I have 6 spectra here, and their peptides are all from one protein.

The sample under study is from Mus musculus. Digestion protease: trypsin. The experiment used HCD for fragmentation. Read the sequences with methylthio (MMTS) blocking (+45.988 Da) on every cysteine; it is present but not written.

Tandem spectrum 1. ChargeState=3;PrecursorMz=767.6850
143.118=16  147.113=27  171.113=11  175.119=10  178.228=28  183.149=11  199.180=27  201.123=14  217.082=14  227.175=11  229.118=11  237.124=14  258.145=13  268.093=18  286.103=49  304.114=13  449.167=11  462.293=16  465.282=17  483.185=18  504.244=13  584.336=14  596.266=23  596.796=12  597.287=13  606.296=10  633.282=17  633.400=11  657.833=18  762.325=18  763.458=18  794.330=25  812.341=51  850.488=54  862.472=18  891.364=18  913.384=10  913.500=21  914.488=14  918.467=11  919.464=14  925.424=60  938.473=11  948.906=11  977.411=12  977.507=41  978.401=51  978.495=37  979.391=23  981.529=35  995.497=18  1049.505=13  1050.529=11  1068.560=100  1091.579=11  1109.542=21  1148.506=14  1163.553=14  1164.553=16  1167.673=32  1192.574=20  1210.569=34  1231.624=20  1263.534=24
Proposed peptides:
  SEHEISEIIDGLSEQ[+0.9840]ENNEK (prob. 98%)
Assignments: y1 (147.113) | y4 (504.244) | y5 (633.282) | y6 (762.325) | y7 (891.364) | y8 (978.401) | y10 (1148.506) | y11 (1263.534) | b2 (217.082) | b4 (483.185) | b5 (596.266) | b7 (812.341) | b8 (925.424) | b11 (1210.569) | y2-H2O (258.145) | b7-H2O (794.330)

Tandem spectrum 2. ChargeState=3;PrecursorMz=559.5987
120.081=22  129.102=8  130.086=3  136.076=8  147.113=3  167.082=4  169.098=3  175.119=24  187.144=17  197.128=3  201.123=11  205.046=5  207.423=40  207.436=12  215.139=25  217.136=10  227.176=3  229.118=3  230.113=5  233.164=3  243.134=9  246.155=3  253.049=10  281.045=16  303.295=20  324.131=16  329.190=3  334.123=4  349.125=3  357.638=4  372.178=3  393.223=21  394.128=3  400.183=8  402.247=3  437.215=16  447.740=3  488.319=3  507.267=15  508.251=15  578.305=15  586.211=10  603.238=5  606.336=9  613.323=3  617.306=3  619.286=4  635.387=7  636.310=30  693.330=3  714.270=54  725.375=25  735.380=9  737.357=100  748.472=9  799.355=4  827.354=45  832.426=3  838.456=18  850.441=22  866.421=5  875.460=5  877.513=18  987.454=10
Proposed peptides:
  ADHICQIITQDFAR (prob. 99%)
Assignments: y1 (175.119) | y2 (246.155) | y3 (393.223) | y4 (508.251) | y5 (636.310) | y6 (737.357) | y7 (850.441) | b3 (324.131) | b4 (437.215) | b5 (586.211) | b6 (714.270) | b6 2+ (357.638) | b7 (827.354) | y5-NH3 (619.286) | y7-H2O (832.426) | b6-NH3 2+ (349.125) | a7 (799.355) | int(IT-CO) (187.144) | int(IT-H2O) (197.128) | int(IT) (215.139) | int(II) (227.176) | int(TQ) (230.113) | Imm-F (120.081)

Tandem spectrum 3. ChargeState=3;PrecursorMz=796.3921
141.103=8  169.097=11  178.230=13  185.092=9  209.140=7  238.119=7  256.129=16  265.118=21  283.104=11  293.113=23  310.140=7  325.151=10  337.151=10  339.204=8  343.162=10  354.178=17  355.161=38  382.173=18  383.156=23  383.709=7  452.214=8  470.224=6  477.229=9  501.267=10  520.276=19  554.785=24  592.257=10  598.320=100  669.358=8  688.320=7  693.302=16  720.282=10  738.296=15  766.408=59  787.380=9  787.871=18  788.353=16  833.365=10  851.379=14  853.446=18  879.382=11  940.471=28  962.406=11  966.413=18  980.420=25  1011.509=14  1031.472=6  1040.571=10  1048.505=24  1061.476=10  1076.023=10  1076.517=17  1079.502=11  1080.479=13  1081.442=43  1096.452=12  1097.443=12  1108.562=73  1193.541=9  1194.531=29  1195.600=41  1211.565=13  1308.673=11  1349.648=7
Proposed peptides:
  YETASDAIEVISPASSPAPPQEK (prob. 99%)
Assignments: y4 (501.267) | y5 (598.320) | y6 (669.358) | y7 (766.408) | y7 2+ (383.709) | y8 (853.446) | y9 (940.471) | y10 (1011.509) | y11 (1108.562) | y11 2+ (554.785) | y12 (1195.600) | y13 (1308.673) | b2 (293.113) | b7 (738.296) | b8 (851.379) | b9 (980.420) | b7-H2O (720.282) | b8-H2O (833.365) | b9-H2O (962.406) | b10-H2O (1061.476) | a2 (265.118) | int(PA-CO) (141.103) | int(PA) (169.097) | int(SP) (185.092) | int(SPA-H2O) (238.119) | int(SPA) (256.129) | int(PQE-H2O) (337.151) | int(SPAS) (343.162) | int(PQE) (355.161) | int(PPQE) (452.214)

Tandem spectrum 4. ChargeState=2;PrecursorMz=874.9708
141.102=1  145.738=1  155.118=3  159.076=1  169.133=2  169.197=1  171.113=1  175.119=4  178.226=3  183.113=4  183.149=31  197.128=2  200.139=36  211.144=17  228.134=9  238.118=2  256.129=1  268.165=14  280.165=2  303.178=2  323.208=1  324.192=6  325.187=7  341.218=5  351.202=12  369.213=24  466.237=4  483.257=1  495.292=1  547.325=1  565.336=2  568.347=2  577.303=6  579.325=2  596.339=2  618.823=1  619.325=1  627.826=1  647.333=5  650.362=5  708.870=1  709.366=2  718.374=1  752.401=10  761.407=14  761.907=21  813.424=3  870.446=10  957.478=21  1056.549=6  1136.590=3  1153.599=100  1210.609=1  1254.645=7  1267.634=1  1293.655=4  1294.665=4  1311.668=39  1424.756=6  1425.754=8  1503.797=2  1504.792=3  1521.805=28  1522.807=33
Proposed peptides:
  NIPIGTPVSGYALYQR (prob. 99%)
Assignments: y1 (175.119) | y2 (303.178) | y3 (466.237) | y4 (579.325) | y5 (650.362) | y6 (813.424) | y7 (870.446) | y8 (957.478) | y9 (1056.549) | y10 (1153.599) | y10 2+ (577.303) | y11 (1254.645) | y11 2+ (627.826) | y12 (1311.668) | y13 (1424.756) | y14 (1521.805) | y14 2+ (761.407) | b2 (228.134) | b3 (325.187) | b5 (495.292) | b6 (596.339) | y11-H2O 2+ (618.823) | y12-H2O (1293.655) | y12-H2O 2+ (647.333) | y14-H2O (1503.797) | y14-NH3 (1504.792) | y14-H2O 2+ (752.401) | a2 (200.139) | a6 (568.347) | int(GT) (159.076) | int(PV-CO) (169.133) | int(IG) (171.113) | int(IP-CO) (183.149) | int(PV) (197.128) | int(IP) (211.144) | int(GTP-H2O) (238.118) | int(GTP) (256.129) | int(PIG) (268.165) | int(PIGT) (369.213) | int(PIGTPV) (565.336) | y11-H2O 2+ isotope (619.325) | y14 2+ isotope (761.907) | y12-H2O isotope (1294.665) | y13 isotope (1425.754) | y14 isotope (1522.807)

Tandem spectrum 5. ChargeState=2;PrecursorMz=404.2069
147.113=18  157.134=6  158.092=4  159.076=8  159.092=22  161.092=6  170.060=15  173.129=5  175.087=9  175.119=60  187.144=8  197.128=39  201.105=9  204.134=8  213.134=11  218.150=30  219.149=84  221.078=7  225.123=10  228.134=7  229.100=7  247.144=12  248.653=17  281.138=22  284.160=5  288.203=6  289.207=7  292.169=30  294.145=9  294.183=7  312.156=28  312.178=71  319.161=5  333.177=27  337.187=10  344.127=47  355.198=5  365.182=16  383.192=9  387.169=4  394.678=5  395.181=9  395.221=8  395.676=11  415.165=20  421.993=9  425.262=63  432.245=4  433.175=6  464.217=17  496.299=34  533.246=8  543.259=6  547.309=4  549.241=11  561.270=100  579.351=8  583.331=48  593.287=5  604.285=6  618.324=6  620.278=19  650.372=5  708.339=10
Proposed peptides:
  VFPMDAK (prob. 99%)
Assignments: y1 (147.113) | y2 (218.150) | y3 (333.177) | y4 (464.217) | y5 (561.270) | y5 2+ (281.138) | y6 (708.339) | b2 (247.144) | y5-H2O (543.259) | a2 (219.149) | int(PMD) (344.127) | int(PMDA) (415.165)

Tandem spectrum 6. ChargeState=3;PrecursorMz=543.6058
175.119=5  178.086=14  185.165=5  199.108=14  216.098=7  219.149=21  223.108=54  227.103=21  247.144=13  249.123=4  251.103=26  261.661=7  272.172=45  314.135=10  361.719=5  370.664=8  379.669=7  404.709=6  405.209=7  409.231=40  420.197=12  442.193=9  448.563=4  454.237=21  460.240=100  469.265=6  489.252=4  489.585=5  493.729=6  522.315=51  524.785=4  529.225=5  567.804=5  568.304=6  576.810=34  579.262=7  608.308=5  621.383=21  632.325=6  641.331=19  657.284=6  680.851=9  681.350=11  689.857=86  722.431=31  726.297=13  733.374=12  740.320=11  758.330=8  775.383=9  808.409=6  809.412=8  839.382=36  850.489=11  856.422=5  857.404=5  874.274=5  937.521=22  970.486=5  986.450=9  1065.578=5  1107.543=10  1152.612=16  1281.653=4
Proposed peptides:
  YSPESQSQTVLHPR (prob. 99%)
Assignments: y1 (175.119) | y2 (272.172) | y3 (409.231) | y4 (522.315) | y4 2+ (261.661) | y5 (621.383) | y6 (722.431) | y6 2+ (361.719) | y7 (850.489) | y8 (937.521) | y8 2+ (469.265) | y9 (1065.578) | y10 (1152.612) | y10 2+ (576.810) | y11 (1281.653) | y11 2+ (641.331) | y12 2+ (689.857) | y12 3+ (460.240) | y13 2+ (733.374) | y13 3+ (489.252) | b2 (251.103) | y9-NH3 2+ (524.785) | y10-H2O 2+ (567.804) | y11-H2O 2+ (632.325) | y12-H2O 2+ (680.851) | y12-NH3 2+ (681.350) | a2 (223.108) | int(PE-CO) (199.108) | int(SQ) (216.098) | int(PE) (227.103) | int(SPE) (314.135) | int(PESQ) (442.193) | int(PESQS) (529.225) | int(PESQSQ) (657.284) | y13 3+ isotope (489.585) | y10-H2O 2+ isotope (568.304)

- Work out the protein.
  Nuclear receptor corepressor 1 (Ncor1, Q60974).